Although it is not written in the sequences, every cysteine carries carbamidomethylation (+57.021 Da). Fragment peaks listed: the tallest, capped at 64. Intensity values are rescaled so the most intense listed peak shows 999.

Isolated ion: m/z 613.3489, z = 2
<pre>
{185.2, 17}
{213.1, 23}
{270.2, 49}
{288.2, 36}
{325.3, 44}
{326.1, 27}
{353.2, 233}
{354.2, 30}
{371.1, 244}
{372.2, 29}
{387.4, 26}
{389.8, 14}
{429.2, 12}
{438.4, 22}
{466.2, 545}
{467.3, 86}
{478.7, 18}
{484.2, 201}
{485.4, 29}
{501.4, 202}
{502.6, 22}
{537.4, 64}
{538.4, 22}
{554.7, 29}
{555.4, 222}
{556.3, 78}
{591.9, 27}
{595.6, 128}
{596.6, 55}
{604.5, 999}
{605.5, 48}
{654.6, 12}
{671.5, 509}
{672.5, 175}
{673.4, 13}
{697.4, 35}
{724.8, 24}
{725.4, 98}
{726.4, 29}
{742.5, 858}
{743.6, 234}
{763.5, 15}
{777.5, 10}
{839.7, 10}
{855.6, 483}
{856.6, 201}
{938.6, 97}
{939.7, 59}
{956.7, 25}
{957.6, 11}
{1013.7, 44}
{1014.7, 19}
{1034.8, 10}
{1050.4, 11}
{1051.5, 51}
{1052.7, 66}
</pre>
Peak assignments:
y2 +LR 288.2
y6 742.5
y7 +L 855.6
y8 +T 956.7
y9 +G 1013.7
b2 +LV 213.1
b4 +GT 371.1
b5 +L 484.2
b9 938.6
b10 +L 1051.5
y6-NH3 725.4
b4-H2O 353.2
b5-H2O 466.2
parent-H2O(2+) 604.5
b4-H2O+i 354.2
b4+i 372.2
b5-H2O+i 467.3
y6-NH3+i 726.4
y6+i 743.6
y7+i 856.6
b9+i 939.7
y8+i 957.6
y9+i 1014.7
Top candidate: LVGTLSETHLR [0.70]
Neutral mass: 1224.683 Da

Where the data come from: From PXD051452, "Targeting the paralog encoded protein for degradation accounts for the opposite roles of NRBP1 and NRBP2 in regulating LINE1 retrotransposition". Species: Homo sapiens. Conditions of this sample: strain: MCF-7; material: cells; extract: immunoprecipitate, in-gel trypsin digest. The sample was digested using trypsin. Fragment masses are of low resolution, good to about 0.5 m/z.